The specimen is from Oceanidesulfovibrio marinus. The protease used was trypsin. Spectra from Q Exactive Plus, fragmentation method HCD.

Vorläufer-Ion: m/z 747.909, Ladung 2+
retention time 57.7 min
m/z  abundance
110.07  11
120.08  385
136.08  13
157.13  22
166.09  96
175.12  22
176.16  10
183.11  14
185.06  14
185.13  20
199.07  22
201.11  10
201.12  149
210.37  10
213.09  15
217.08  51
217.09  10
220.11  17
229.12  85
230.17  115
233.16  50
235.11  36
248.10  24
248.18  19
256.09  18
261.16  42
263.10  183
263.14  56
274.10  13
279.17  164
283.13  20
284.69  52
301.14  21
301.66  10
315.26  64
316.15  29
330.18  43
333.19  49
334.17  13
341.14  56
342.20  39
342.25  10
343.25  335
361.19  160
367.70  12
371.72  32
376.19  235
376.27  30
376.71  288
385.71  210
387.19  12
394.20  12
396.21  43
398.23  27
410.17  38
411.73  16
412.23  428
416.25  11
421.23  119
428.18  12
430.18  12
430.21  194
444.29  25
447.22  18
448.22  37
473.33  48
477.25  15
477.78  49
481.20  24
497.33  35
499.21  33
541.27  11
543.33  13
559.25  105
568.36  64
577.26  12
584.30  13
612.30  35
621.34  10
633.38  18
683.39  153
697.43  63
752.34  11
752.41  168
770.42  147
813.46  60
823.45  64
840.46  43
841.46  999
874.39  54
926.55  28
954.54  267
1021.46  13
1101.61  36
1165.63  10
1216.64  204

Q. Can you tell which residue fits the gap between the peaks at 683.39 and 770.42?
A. gap=87.03; residue=serine (S); residue mass=87.03

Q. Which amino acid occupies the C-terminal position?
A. F, phenylalanine.

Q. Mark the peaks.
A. y1 (166.09), y2 (279.17), y3 (394.20), y4 (541.27), b1 (343.25), b3 (497.33), b4 (568.36), b5 (683.39), b6 (770.42), b7 (841.46), b8 (954.54), b9 (1101.61), b10 (1216.64), y2-H2O (261.16), y3-H2O (376.19), b6-H2O (752.41), b7-H2O (823.45), a1 (315.26), a7 (813.46), a8 (926.55), int AI-CO (157.13), int AI (185.13), int DL-CO (201.12), int DL (229.12), int FD-CO (235.11), int ADS-H2O (256.09), int FD (263.10), int ADS (274.10), int PGAD (341.14), int DSAI (387.19), int PGADS (428.18), int AIFD (447.22), int PGADSA (499.21), immonium F (120.08), tag ion (230.17)

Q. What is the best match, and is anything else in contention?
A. (+229.16)-LPGADSAIFDLF
Est. probability: 99%

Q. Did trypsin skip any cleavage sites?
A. No missed cleavages.

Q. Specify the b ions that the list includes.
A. b1, b3, b4, b5, b6, b7, b8, b9 and b10.